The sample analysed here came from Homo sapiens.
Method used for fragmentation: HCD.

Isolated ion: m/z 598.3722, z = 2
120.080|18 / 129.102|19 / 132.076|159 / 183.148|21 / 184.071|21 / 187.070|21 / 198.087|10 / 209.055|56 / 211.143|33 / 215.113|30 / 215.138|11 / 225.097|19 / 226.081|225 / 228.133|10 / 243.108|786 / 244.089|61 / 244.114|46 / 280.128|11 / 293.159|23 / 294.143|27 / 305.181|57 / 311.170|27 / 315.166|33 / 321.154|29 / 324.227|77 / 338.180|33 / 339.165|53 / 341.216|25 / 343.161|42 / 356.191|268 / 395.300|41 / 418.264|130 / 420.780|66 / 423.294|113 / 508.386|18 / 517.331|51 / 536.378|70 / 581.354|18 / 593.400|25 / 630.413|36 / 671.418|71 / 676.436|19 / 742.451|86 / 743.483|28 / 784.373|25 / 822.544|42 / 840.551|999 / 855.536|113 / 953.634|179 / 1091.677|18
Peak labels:
305.181: y(3) +GTK
418.264: y(4) +I
517.331: y(5) +V
630.413: y(6) +L
840.551: y(8) +PL
420.780: y(8)^2
953.634: y(9) +I
243.108: b(2) +NQ
356.191: b(3) +I
129.102: y(1)-H2O
822.544: y(8)-H2O
225.097: b(2)-H2O
226.081: b(2)-NH3
338.180: b(3)-H2O
339.165: b(3)-NH3
215.113: a(2)
183.148: IP-CO internal
211.143: IP internal
324.227: IPL internal
423.294: PLLV internal
536.378: PLLVI internal
593.400: PLLVIG internal
Top candidate: NQIPLLVIGTK
Assignment confidence: near certain
Mass error: -3.1 ppm | Matched intensity: 76% | Source protein: Rab-like protein 3 (RABL3, Q5HYI8) | Position in protein: 138-148 | Organism: Homo sapiens | Neutral mass: 1194.730 Da | Stretches of unproven order: N1-Q2, P4-L5, G9-K11